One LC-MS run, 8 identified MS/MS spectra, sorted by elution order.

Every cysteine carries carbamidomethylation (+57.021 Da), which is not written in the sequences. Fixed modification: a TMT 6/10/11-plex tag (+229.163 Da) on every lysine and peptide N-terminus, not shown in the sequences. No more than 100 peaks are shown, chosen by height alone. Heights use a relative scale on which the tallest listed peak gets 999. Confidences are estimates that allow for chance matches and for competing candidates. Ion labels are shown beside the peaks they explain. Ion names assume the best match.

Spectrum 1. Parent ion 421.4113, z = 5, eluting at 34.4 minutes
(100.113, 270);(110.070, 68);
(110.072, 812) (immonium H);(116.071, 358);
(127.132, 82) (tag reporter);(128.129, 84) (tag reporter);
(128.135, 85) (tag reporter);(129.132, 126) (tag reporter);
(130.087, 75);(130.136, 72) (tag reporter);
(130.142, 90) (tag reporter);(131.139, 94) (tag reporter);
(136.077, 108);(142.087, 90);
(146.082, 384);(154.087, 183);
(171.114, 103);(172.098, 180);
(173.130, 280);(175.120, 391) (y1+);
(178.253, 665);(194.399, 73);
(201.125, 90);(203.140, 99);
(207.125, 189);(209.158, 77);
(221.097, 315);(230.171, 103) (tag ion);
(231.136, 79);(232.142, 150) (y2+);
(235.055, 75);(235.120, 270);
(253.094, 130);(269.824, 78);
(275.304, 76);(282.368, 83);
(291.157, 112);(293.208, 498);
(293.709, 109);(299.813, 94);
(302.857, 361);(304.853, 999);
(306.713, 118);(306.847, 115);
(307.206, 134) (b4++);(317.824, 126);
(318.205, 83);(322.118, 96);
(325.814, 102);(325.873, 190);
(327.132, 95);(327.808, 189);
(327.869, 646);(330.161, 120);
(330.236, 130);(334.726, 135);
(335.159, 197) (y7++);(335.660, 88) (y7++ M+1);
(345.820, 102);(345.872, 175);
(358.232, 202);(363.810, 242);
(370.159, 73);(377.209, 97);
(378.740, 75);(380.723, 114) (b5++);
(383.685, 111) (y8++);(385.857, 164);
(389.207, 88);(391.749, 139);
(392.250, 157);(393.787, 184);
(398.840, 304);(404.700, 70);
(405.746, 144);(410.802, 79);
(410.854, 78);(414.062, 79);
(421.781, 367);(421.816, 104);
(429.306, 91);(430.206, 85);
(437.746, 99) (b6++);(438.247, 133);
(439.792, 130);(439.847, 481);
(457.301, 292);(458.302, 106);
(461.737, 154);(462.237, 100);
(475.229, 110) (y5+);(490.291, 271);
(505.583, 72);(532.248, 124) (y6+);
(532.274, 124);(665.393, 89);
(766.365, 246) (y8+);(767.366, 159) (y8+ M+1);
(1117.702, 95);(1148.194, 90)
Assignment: RGAVM(ox)NPNDHPHGGGEGR - fairly high
Modified residues: oxidation on M5 | Chemical formula: C82[13C]4H136N31[15N]O28S | Theoretical neutral mass: 2102.0027 Da | Explained intensity: 20% | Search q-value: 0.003 | Source protein: Large ribosomal subunit protein uL2 (rplB, B8G1W9) | Organism: Desulfitobacterium hafniense | Residues whose order the peaks leave open: R1-V4, P7-H10, G14-E16

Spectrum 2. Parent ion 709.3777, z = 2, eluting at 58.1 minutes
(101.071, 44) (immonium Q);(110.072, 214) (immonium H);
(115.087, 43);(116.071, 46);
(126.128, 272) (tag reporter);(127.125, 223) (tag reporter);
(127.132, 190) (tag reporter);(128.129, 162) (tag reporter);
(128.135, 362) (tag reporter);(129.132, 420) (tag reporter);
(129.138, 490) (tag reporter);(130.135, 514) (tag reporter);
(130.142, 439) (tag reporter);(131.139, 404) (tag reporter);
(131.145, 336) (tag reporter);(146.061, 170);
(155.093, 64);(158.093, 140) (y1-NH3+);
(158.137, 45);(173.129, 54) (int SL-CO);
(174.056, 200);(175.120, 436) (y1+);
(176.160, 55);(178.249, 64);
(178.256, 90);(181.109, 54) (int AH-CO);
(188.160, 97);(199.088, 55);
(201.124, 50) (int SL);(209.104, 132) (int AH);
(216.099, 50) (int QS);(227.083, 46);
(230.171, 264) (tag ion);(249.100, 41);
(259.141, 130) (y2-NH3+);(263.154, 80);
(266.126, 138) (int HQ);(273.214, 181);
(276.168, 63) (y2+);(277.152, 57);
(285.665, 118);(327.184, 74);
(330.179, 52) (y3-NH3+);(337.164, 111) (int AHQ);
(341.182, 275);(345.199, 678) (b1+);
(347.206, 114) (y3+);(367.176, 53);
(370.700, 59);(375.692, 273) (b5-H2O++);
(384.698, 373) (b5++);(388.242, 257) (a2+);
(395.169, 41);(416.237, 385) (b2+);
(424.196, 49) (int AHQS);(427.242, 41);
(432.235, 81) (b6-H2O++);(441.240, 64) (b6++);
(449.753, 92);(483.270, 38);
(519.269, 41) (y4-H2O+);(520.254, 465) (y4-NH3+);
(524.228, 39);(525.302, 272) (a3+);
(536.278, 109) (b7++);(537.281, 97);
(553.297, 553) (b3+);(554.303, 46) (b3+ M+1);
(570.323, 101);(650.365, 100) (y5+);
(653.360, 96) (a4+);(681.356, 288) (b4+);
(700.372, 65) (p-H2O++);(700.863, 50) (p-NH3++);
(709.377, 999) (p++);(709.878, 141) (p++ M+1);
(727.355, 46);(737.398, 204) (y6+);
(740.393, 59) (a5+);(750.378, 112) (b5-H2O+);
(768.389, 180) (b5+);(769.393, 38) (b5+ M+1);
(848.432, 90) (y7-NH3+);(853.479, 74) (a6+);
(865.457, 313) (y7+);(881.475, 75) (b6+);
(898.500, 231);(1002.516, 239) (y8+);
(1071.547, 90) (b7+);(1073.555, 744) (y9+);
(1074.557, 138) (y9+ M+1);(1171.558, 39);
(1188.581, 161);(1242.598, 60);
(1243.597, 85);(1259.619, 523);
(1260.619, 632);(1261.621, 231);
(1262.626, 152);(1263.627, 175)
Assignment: DAHQSLW(kyn)ATR - fairly high
Modified residues: oxidation to kynurenine on W7 | Chemical formula: C58[13C]4H97N18[15N]O19 | Theoretical neutral mass: 1416.7313 Da | Explained intensity: 74% | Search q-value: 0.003 | Source protein: Acetyl-CoA carboxylase, biotin carboxyl carrier protein (Dhaf_3508, B8FQ65) | Organism: Desulfitobacterium hafniense | Residues whose order the peaks leave open: none

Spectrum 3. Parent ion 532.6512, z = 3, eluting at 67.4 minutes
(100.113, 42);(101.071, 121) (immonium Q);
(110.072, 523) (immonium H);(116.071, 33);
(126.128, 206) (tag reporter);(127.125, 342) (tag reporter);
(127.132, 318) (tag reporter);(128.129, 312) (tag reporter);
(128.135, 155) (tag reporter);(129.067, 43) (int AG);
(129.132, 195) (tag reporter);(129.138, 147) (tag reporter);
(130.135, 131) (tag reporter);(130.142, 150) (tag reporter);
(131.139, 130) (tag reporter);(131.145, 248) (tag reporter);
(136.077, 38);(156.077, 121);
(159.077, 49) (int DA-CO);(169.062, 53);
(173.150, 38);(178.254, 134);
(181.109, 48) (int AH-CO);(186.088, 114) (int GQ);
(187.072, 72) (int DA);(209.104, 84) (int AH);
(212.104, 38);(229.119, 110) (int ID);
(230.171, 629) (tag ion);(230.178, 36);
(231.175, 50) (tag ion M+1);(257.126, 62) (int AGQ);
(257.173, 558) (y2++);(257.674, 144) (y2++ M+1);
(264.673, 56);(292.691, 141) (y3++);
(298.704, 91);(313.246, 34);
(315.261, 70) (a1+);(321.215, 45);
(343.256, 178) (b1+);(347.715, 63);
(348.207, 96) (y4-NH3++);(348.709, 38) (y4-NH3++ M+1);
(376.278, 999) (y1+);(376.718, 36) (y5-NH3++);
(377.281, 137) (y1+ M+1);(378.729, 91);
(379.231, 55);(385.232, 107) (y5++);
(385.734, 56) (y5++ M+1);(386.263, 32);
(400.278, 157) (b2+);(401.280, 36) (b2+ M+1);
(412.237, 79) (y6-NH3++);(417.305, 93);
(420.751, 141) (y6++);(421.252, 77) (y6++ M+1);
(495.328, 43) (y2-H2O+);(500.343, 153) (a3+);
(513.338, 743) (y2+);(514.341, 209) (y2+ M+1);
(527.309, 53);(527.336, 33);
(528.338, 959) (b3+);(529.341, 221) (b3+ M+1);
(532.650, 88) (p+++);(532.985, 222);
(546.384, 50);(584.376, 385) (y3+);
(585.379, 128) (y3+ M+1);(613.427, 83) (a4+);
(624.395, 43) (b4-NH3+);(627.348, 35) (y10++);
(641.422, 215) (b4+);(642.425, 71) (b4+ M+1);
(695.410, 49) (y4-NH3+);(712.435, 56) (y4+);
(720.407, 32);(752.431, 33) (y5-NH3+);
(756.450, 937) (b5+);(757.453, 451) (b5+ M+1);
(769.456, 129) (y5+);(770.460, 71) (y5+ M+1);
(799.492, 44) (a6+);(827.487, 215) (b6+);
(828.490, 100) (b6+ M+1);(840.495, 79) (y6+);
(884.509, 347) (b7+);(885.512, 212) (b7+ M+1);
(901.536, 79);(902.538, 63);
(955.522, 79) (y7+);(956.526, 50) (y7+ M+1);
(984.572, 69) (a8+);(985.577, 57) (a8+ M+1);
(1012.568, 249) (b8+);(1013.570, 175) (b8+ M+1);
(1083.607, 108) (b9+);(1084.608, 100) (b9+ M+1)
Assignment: LGQIDAGQAHK - high
Modified residues: only the fixed ones | Chemical formula: C64[13C]8H120N18[15N]2O20 | Theoretical neutral mass: 1594.9197 Da | Explained intensity: 90% | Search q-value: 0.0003 | Source protein: 4-alpha-glucanotransferase (Dhaf_3195, B8G1G2) | Organism: Desulfitobacterium hafniense | Residues whose order the peaks leave open: none

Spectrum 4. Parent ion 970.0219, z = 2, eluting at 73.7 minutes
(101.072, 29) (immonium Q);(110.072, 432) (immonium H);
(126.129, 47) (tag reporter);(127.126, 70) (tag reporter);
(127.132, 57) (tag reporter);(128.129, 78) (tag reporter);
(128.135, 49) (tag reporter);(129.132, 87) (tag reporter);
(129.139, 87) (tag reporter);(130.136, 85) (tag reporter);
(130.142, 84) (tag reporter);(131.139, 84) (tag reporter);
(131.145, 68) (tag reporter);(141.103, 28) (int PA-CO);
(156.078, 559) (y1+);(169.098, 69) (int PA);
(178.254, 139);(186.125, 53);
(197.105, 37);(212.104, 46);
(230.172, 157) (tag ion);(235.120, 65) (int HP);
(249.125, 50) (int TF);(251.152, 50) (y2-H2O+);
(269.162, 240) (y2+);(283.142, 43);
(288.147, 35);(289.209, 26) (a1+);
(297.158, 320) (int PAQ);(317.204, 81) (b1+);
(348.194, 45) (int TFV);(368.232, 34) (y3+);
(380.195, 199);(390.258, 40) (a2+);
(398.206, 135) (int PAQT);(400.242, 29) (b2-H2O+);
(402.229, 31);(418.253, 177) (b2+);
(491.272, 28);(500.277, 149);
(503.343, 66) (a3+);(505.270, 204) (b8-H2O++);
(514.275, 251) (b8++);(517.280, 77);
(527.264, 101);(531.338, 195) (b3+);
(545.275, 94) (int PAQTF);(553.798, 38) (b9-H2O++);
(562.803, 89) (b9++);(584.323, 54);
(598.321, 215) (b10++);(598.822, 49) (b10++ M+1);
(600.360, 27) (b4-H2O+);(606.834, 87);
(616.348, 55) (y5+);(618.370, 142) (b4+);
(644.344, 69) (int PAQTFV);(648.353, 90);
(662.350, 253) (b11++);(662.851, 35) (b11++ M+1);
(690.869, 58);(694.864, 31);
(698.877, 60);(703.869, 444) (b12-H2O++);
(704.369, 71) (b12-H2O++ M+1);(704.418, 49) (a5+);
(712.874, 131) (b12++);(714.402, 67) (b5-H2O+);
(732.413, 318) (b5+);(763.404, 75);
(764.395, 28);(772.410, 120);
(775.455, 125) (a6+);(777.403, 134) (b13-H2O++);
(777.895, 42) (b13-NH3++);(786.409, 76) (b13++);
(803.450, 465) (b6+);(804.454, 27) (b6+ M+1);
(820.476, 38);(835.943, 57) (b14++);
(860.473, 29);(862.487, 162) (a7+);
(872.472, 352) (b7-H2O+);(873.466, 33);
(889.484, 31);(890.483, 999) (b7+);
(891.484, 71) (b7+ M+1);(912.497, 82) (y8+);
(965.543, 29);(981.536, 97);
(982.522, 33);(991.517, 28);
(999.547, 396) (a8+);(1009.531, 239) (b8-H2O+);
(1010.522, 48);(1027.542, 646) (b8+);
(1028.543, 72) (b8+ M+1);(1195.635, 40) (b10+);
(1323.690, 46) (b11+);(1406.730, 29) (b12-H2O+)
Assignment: STISNASHPAQTFVLH - high
Modified residues: only the fixed ones | Chemical formula: C83[13C]4H136N23[15N]O26 | Theoretical neutral mass: 1938.0162 Da | Explained intensity: 84% | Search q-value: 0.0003 | Source protein: Aminotransferase class I and II (Dhaf_2948, B8FYP8) | Organism: Desulfitobacterium hafniense | Residues whose order the peaks leave open: none

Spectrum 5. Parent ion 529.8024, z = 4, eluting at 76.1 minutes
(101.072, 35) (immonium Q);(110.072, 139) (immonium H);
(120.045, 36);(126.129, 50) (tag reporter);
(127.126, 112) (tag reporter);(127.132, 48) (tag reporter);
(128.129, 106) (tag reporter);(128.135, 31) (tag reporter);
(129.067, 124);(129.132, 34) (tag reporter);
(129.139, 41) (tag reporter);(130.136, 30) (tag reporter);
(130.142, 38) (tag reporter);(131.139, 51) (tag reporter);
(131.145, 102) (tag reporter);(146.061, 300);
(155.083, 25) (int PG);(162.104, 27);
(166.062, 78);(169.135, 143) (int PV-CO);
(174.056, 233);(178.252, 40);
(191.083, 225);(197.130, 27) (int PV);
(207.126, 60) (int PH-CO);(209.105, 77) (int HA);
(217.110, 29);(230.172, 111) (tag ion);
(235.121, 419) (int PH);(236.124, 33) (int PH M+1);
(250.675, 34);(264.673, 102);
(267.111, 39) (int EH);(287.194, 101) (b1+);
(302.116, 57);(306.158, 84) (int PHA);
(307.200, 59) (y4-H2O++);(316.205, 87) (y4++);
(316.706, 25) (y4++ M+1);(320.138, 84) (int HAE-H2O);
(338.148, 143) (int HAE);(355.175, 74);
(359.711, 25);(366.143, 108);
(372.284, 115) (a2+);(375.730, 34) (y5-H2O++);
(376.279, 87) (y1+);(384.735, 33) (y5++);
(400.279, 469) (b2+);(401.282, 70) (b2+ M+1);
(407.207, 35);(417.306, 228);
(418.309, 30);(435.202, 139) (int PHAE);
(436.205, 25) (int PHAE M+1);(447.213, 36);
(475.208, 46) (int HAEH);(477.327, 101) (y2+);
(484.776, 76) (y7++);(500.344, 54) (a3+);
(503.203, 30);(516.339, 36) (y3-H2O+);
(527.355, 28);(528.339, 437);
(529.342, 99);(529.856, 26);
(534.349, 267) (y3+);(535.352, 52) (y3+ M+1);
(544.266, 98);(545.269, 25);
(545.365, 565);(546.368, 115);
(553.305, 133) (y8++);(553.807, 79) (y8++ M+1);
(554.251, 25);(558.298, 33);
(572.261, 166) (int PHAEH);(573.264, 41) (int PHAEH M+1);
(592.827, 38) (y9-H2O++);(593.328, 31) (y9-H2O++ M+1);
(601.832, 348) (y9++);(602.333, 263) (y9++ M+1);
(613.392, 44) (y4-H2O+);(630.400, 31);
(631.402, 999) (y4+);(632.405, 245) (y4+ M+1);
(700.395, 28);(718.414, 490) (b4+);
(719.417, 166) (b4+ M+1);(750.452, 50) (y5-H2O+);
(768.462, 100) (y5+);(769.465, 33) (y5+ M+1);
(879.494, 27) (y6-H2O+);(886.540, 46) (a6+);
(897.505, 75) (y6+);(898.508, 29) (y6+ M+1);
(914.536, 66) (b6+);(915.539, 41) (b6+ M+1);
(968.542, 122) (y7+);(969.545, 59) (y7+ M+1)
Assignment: GLQW(kyn)PVPHAEHPGTK - fairly high
Modified residues: oxidation to kynurenine on W4 | Chemical formula: C91[13C]8H152N24[15N]2O25 | Theoretical neutral mass: 2115.1631 Da | Explained intensity: 69% | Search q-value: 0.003 | Source protein: Formate dehydrogenase, alpha subunit (Dhaf_1398, B8FNS9) | Organism: Desulfitobacterium hafniense | Residues whose order the peaks leave open: Q3-W4, P5-V6

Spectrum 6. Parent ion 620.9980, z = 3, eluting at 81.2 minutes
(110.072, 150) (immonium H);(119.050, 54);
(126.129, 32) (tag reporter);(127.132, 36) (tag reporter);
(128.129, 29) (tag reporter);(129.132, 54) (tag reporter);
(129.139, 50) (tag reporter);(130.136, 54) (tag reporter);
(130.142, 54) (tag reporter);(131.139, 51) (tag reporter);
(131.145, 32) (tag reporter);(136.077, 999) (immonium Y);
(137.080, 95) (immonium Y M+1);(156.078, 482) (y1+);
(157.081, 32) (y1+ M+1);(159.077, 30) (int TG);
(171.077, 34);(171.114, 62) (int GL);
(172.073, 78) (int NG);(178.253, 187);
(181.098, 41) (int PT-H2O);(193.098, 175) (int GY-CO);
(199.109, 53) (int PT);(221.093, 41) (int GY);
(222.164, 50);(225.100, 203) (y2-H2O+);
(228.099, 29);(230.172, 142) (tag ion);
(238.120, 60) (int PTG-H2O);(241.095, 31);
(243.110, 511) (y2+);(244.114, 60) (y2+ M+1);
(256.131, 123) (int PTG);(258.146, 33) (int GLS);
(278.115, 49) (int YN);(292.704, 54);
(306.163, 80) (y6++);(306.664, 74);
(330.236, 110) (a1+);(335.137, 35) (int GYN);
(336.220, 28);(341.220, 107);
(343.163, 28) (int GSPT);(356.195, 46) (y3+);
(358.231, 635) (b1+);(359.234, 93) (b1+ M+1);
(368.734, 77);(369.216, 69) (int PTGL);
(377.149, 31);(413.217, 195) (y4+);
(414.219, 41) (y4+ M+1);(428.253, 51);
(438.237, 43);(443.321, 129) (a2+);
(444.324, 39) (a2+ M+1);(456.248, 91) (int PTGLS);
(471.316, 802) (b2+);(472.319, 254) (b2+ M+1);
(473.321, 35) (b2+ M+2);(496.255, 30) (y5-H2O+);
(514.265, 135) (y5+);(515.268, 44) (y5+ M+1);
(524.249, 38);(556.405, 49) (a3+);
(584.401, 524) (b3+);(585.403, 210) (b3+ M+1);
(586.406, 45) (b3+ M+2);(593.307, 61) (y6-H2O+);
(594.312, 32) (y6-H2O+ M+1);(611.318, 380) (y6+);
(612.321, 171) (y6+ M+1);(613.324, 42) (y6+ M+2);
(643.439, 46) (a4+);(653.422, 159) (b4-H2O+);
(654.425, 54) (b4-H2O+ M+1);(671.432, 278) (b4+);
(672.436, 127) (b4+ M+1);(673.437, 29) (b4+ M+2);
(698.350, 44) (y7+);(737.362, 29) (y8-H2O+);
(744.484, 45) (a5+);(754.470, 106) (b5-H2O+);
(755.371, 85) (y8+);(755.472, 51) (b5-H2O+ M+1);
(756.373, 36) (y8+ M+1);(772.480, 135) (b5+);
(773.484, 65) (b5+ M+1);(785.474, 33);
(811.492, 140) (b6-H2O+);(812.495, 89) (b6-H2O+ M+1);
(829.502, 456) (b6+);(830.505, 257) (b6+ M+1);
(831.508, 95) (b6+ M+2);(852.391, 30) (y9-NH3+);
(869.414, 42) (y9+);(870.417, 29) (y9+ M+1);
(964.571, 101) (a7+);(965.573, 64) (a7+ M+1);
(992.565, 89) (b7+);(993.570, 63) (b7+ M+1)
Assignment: QILSTGYNGSPTGLSH - high
Modified residues: only the fixed ones | Chemical formula: C78[13C]4H130N21[15N]O27 | Theoretical neutral mass: 1859.9580 Da | Explained intensity: 92% | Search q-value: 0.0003 | Source protein: CMP/dCMP deaminase zinc-binding (Dhaf_4824, B8FZ67) | Organism: Desulfitobacterium hafniense | Residues whose order the peaks leave open: none

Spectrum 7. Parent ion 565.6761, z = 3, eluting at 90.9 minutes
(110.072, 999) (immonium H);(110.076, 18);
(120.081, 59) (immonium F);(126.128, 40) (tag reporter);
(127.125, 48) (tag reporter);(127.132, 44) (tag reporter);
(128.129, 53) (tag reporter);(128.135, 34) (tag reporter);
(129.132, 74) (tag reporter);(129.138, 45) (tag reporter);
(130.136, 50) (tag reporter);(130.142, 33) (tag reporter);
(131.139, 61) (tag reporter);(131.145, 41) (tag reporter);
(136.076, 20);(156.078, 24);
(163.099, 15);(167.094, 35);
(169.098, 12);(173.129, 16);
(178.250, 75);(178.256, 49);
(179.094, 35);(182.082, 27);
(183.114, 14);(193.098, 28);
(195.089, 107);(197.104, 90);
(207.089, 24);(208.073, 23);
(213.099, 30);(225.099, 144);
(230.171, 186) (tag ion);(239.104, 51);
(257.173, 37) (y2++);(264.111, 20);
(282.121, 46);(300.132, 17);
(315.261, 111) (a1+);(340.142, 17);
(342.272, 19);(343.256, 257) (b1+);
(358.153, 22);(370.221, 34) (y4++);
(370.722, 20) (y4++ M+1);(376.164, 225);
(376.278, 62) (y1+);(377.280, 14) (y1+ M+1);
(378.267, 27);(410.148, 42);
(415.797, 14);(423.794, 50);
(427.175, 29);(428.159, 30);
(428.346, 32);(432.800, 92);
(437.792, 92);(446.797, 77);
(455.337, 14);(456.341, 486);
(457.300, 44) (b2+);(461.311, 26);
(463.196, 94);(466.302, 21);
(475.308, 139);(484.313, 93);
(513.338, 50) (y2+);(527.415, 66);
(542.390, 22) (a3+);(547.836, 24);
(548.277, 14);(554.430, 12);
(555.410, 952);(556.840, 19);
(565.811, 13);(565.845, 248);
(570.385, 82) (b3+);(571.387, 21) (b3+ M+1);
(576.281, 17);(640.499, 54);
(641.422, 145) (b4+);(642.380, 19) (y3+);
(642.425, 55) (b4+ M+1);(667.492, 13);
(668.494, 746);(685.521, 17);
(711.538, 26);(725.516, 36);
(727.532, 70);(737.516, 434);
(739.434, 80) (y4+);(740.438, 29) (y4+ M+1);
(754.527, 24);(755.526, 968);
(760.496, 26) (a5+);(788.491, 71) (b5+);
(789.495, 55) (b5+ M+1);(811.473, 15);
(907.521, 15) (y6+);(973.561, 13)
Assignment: INLAFPAPQ(deam)HK - fairly high
Modified residues: deamidation on Q9 | Chemical formula: C74[13C]8H129N17[15N]2O19 | Theoretical neutral mass: 1693.9921 Da | Explained intensity: 32% | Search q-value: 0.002 | Source protein: Aldo/keto reductase (Dhaf_2893, B8FYJ3) | Organism: Desulfitobacterium hafniense | Residues whose order the peaks leave open: P6-A7

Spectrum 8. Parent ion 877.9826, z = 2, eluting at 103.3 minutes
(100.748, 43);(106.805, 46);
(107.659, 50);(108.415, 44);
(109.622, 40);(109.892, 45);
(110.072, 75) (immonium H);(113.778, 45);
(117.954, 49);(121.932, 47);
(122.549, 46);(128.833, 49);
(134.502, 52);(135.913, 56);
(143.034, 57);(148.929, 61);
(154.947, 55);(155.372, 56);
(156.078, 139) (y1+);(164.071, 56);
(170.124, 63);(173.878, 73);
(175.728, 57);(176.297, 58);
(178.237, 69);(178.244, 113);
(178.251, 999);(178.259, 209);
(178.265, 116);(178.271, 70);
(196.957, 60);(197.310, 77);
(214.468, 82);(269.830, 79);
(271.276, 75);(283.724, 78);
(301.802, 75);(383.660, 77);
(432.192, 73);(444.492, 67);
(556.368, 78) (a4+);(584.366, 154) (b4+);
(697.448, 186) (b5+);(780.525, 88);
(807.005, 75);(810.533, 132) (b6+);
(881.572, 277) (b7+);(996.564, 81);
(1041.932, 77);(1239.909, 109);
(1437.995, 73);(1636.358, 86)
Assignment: GPSIIIAYAPCINH - fairly high
Modified residues: only the fixed ones | Chemical formula: C77[13C]4H128N19[15N]O21S | Theoretical neutral mass: 1753.9388 Da | Explained intensity: 20% | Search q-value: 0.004 | Source protein: Pyruvate:ferredoxin oxidoreductase (Dhaf_0054, B8FY18) | Organism: Desulfitobacterium hafniense | Residues whose order the peaks leave open: G1-I4, Y8-N13

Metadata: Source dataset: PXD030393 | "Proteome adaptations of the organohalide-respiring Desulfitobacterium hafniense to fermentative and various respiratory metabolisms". Sample organism: Desulfitobacterium hafniense DCB-2. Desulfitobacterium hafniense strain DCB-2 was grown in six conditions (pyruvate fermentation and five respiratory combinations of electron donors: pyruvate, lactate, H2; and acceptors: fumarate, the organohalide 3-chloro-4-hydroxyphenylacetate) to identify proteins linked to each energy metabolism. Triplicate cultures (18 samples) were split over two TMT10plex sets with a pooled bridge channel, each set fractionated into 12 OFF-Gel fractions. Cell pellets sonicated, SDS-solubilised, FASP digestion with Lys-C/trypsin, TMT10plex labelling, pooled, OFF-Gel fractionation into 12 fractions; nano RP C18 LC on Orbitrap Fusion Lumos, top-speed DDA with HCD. Experimental condition: strain: DCB-2; material: cells; extract: OFF-Gel peptide fraction; fraction: 10. Digestion enzyme: trypsin. Recorded with HCD fragmentation (instrument: Orbitrap Fusion Lumos).